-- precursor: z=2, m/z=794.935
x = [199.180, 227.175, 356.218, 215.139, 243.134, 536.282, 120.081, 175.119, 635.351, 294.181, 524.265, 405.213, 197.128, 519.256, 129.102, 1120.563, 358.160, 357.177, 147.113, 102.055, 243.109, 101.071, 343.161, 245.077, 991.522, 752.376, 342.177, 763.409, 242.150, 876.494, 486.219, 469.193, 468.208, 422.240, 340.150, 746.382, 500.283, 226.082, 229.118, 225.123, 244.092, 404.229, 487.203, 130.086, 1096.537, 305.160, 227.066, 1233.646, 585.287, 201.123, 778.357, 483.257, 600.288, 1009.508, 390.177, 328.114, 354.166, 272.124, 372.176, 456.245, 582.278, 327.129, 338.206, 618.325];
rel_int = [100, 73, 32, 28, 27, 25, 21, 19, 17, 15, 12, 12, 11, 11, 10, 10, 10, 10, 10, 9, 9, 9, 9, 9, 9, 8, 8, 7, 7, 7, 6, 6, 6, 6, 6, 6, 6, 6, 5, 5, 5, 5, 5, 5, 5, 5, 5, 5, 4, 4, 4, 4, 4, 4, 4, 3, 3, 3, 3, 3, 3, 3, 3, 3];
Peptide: LLEIEDLQVNQFK
Certainty: 0.99
Mods: none; Intensity explained: 81%; Cleavages seen: 11 of 12; Protein: Ras GTPase-activating-like protein IQGAP1 (IQGAP1, P46940); Protein positions: 1574-1586; Order not shown by the fragments: none
What each peak is: Q immonium (101.071); E immonium (102.055); F immonium (120.081); y1-H2O+ (129.102); y1-NH3+ (130.086); y1+ (147.113); a2+ (199.180); DL-CO internal (201.123); LE-CO internal (215.139); LE-H2O internal (225.123); ED-H2O internal (227.066); b2+ (227.175); DL internal (229.118); LQ internal (242.150); NQ internal (243.109); LE internal (243.134); ED internal (245.077); y2+ (294.181); b3-H2O+ (338.206); IED-H2O internal (340.150); QVN internal (342.177); EIE-H2O internal (354.166); b3+ (356.218); DLQ internal (357.177); IED internal (358.160); EIE internal (372.176); NQF internal (390.177); y3-H2O+ (404.229); y3-NH3+ (405.213); y3+ (422.240); DLQV internal (456.245); EDLQ internal (486.219); EIED internal (487.203); y4-NH3+ (519.256); y4+ (536.282); y5-NH3+ (618.325); y5+ (635.351); y6-NH3+ (746.382); y6+ (763.409); y7+ (876.494); y8+ (991.522); y9+ (1120.563); y10+ (1233.646)

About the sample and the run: The material is from Homo sapiens. Fragmentation by HCD.